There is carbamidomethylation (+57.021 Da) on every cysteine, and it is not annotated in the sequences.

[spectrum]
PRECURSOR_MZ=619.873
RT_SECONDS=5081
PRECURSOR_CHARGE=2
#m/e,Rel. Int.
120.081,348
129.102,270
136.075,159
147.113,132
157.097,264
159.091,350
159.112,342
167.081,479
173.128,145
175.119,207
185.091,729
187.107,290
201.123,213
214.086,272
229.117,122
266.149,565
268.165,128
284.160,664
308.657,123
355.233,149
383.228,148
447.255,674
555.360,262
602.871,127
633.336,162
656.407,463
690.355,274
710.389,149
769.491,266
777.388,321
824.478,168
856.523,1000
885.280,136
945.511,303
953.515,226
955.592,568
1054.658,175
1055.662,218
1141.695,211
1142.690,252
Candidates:
1. PSVVSITGPLIR (99%)
PTMs: none
Elemental formula: C56H99N15O16
Matched intensity: 64%
Backbone bonds with an ion: 8 of 11
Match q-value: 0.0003
Source protein: Stalled ribosome sensor GCN1 (GCN1, Q92616)
Residues: 2301-2312
Taxon: Homo sapiens
Precursor neutral mass: 1237.731 Da
Ion assignments: 157.097 -> a2; 159.112 -> internal SV-CO; 167.081 -> b2-H2O; 173.128 -> internal SI-CO; 175.119 -> y1; 185.091 -> b2; 187.107 -> internal SV; 201.123 -> internal SI; 266.149 -> b3-H2O; 268.165 -> internal GPL; 284.160 -> b3; 355.233 -> a4; 383.228 -> b4; 555.360 -> y5; 656.407 -> y6; 769.491 -> y7; 856.523 -> y8; 955.592 -> y9; 1054.658 -> y10; 1055.662 -> y10 iso1; 1141.695 -> y11; 1142.690 -> y11 iso1

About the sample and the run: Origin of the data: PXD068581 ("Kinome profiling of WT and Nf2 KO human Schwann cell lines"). The analysed material came from Homo sapiens. Recorded for this sample: strain: hTERT ipn02.3 2lambda Schwann cell line; material: cultured Schwann cells; genotype: NF2 knockout; clone: NF2 knockout clone 3; medium: DMEM with 10% fetal bovine serum; extract: multiplexed kinase inhibitor bead (MIB) enrichment. The protease here was trypsin. The instrument was Q Exactive HF, and the fragmentation method was HCD.